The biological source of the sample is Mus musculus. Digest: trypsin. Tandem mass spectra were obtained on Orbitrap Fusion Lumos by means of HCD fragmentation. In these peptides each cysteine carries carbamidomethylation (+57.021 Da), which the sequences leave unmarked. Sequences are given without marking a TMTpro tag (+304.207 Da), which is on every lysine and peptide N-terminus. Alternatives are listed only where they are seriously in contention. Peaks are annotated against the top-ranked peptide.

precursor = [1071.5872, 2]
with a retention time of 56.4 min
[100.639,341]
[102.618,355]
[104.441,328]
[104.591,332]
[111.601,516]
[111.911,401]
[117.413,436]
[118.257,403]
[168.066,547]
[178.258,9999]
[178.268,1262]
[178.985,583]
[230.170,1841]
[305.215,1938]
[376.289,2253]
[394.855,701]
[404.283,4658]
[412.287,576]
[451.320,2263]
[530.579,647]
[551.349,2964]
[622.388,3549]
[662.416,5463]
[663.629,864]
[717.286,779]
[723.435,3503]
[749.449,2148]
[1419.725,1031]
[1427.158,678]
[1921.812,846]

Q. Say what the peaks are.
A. y_1+ +K = 451.320, y_3+ +PN = 662.416, y_4+ +S = 749.449, y_10+ = 1419.725, b_1+ +V = 404.283, b_2+ +F = 551.349, b_3+ +A = 622.388, b_4+ +T = 723.435, a_1+ = 376.289, cleaved tag = 305.215

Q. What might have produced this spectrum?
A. VFATPEDTEVSPNK
Est. probability: 99%